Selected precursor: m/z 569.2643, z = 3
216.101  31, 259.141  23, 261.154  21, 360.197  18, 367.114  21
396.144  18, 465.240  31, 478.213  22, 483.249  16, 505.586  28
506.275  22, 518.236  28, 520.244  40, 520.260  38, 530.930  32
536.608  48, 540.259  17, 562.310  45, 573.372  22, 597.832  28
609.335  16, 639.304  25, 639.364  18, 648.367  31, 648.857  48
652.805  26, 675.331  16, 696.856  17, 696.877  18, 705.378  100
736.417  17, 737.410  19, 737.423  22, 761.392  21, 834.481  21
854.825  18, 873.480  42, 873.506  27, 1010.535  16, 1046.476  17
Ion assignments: 736.417 = y6 | 873.480 = y7 +H | 1010.535 = y8 +H | 562.310 = y9++ +I | 597.832 = y10++ +A | 648.367 = y11++ +T | 705.378 = y12++ +N | 360.197 = y6-NH3++ | 696.856 = y12-NH3++ | 761.392 = y13-NH3++ | 518.236 = b9-H3PO4++ | 639.304 = b11-H3PO4++ | 536.608 = parent-H3PO4+++
Ranked matches: {"S[+79.9663]ENTAIHHYLEALK": "99%"}
Modified residues: phosphorylation on S1 | Theoretical neutral mass: 1704.7873 Da | Precursor mass error: -9.5 ppm | Cleavages seen: 7 of 13 | Precursor neutral mass: 1704.771 Da

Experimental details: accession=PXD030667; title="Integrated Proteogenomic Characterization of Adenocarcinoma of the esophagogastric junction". Sample organism: Homo sapiens. The sample was digested using trypsin. Acquired on autoflex.